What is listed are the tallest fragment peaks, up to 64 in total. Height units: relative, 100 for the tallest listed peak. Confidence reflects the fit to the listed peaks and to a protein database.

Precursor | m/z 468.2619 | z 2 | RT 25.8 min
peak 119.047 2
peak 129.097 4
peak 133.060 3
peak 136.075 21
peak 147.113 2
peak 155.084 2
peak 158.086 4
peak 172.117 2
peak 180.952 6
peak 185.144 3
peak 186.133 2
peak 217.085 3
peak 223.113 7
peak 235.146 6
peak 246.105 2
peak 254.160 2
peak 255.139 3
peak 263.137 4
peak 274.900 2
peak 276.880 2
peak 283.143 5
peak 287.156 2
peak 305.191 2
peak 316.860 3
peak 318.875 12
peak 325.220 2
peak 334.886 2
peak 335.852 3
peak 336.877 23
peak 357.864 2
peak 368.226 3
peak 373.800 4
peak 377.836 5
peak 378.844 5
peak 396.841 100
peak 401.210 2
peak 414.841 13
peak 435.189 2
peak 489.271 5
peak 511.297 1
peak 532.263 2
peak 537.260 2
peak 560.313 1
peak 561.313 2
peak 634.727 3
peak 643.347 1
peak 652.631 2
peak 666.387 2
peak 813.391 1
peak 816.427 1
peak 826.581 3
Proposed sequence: YVLAPSTGK (prob. 90%)
Modifications: none | Elemental formula: C43H70N10O13 | Monoisotopic mass: 934.5124 Da | Intensity explained: 13% | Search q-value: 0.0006 | Protein: RNA pseudouridylate synthase (Cgl2945, Q8NLJ7) | Residues: 249-257 | Measured neutral mass: 934.509 Da
Fragment ions: [(136.08, "imm(Y)"), (147.11, "y1+"), (235.15, "a2+"), (263.14, "b2+"), (489.27, "y5+"), (560.31, "y6+")]

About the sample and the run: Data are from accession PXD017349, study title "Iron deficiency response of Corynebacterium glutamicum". The sample material stems from Corynebacterium glutamicum ATCC 13032. Conditions of this sample: strain: ATCC 13032; genotype: wild type; material: cells; medium: glucose minimal medium; time: late exponential phase; treatment: regular iron; dose: 36 µM iron. The enzyme used for digestion was trypsin. Data were collected on TripleTOF 6600.